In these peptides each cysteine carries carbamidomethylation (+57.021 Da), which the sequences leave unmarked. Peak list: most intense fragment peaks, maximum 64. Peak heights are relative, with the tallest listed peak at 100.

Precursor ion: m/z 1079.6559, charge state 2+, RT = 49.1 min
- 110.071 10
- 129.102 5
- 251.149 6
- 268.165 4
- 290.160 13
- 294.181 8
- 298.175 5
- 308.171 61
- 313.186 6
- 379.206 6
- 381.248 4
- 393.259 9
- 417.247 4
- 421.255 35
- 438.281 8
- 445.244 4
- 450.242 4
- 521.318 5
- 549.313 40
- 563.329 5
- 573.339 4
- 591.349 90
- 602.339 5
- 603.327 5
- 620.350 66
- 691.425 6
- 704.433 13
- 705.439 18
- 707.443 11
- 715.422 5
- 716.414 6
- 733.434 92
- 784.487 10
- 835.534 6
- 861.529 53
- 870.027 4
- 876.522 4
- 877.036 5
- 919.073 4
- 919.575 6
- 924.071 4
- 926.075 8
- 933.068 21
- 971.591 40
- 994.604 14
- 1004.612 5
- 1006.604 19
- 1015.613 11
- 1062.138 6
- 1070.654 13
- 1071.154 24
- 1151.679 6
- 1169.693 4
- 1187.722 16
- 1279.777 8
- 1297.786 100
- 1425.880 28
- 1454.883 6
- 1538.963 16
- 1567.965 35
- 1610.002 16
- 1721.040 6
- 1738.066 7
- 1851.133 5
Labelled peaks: 294.181 is y2 +FK | 591.349 is y5 +PSL | 704.433 is y6 +L | 971.591 is y9 +PGL | 1297.786 is y12 +PTK | 1425.880 is y13 +K | 1538.963 is y14 +L | 1610.002 is y15 +A | 1738.066 is y16 +Q | 1851.133 is y17 +L | 926.075 is y17 2+ | 994.604 is y18 2+ +H | 308.171 is b3 +GLH | 421.255 is b4 +L | 549.313 is b5 +Q | 620.350 is b6 +A | 733.434 is b7 +L | 861.529 is b8 +K | 1187.722 is b11 +PTK | 1454.883 is b14 +PGL | 1567.965 is b15 +L | 784.487 is b15 2+ | 876.522 is b17 2+ +PS | 933.068 is b18 2+ +L | 1006.604 is b19 2+ +F | 129.102 is y1-H2O | 573.339 is y5-H2O | 1279.777 is y12-H2O | 1721.040 is y16-NH3 | 290.160 is b3-H2O | 602.339 is b6-H2O | 603.327 is b6-NH3 | 715.422 is b7-H2O | 716.414 is b7-NH3 | 521.318 is b10-H2O 2+ | 924.071 is b18-H2O 2+ | 393.259 is a4 | 705.439 is a7 | 1070.654 is p-H2O 2+ | 251.149 is internal LH | 268.165 is internal PGL | 298.175 is internal LPS | 313.186 is internal LQA | 379.206 is internal HLQ | 381.248 is internal PGLL | 445.244 is internal PSLF | 450.242 is internal HLQA | 110.071 is H immonium | 1071.154 is p-H2O 2+ 13C
Call: GLHLQALKPTKPGLLPSLFK
Match probability: 99%
Modified residues: none | Mass error: -3.0 ppm | Order not fixed by the main ion series: G1-L2, P9-K11, P12-L14, P16-S17

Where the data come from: The sample was prepared from Homo sapiens. The proteins underwent trypsin digestion. Fragmentation = HCD.